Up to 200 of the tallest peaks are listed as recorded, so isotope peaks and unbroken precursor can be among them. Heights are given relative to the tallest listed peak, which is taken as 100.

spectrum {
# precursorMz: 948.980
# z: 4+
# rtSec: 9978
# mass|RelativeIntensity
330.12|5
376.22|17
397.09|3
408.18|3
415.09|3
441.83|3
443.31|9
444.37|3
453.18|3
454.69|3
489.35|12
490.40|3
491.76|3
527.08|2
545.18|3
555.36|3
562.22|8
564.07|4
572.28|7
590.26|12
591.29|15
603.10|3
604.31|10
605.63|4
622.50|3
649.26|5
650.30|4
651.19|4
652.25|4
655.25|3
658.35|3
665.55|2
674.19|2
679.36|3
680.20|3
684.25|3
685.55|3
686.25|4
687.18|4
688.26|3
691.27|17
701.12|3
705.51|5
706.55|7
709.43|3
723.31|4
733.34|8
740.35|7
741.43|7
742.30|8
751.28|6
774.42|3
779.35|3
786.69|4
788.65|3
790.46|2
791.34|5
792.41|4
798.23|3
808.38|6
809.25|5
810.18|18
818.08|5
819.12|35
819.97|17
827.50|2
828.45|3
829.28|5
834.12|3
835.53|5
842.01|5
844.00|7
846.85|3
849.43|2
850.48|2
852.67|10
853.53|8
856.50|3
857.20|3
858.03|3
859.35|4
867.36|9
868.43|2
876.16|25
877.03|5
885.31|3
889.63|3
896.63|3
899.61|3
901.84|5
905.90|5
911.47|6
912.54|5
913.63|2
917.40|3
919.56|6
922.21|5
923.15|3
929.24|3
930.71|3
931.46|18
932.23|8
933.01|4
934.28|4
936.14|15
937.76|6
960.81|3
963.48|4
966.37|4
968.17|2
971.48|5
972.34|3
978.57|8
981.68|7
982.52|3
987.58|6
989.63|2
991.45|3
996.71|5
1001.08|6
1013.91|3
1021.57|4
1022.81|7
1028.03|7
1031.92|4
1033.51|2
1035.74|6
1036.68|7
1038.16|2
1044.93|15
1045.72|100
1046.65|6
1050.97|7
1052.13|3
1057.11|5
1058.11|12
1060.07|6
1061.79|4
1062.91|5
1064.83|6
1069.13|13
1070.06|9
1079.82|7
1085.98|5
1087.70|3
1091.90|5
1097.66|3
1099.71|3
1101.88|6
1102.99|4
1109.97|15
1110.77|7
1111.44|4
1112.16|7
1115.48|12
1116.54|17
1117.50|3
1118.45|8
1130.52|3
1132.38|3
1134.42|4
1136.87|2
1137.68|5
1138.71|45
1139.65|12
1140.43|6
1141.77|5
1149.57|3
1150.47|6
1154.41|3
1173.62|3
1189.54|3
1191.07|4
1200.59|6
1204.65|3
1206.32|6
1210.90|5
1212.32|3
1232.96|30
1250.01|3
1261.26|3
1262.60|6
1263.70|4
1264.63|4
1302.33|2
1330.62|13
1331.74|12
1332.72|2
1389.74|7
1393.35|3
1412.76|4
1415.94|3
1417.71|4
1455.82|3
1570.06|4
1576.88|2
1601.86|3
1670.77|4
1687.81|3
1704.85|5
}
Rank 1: SELLFPSDVQTLSTGEPLELPELGC[+57.0215]VEM[+15.9949]TDLK[+229.1629]
Certainty: almost certain
Lower-ranked matches: -
PTMs: carbamidomethylation on C25, oxidation on M28 and a TMT 6/10/11-plex tag on K32; Intensity explained: 16%; Cleavages seen: 13 of 31; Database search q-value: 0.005; Neutral mass: 3791.891 Da
Identified fragments:
y1: 376.22
y2: 489.35
y3: 604.31
y12++: 819.12
y16++: 1044.93
y17++: 1109.97
b3: 330.12
b4: 443.31
b5: 590.26
b7: 774.42
b10: 1116.54
b12: 1330.62
b13: 1417.71
b16: 1704.85
b21-H2O++: 1118.45
b4 isotope: 444.37
y2 isotope: 490.40
b10 isotope: 1117.50
b12 isotope: 1331.74

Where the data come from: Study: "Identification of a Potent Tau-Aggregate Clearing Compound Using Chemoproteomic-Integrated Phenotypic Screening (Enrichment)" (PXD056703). Origin (species): Homo sapiens. Protease: trypsin. MS/MS on Orbitrap Fusion Lumos, fragmentation by CID. Fragment m/z values are accurate only to about 0.5.